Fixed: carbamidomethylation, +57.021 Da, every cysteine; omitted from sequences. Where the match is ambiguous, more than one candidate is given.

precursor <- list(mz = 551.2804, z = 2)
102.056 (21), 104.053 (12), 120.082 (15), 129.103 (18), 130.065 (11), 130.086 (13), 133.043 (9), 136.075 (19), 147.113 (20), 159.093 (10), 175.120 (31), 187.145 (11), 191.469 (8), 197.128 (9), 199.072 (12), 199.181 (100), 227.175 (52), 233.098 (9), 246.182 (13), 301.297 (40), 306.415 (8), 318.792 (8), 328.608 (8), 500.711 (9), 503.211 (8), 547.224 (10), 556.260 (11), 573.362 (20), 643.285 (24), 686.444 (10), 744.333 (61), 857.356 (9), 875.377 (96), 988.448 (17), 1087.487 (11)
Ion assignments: 104.053 = M immonium, 136.075 = Y immonium, 175.120 = y(1), 199.181 = a(2), 227.175 = b(2), 556.260 = y(4), 643.285 = y(5), 744.333 = y(6), 857.356 = y(7)-H2O, 875.377 = y(7), 988.448 = y(8)
Putative peptide: LLMTSYSMR [99%]
Molecular formula: C47H80N12O14S2
Precursor error: +9.4 ppm
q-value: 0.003
Taxon: Homo sapiens
Neutral mass: 1100.546 Da

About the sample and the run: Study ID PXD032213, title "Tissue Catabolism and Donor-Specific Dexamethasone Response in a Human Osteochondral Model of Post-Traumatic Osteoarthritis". Species sampled: Homo sapiens. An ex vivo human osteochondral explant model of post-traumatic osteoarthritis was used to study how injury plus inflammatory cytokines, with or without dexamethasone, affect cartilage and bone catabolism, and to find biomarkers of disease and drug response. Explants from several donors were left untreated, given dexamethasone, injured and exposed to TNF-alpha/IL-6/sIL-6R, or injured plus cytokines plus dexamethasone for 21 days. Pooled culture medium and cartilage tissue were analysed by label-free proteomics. The protease here was trypsin. Fragmentation: HCD; instrument: Q Exactive HF-X.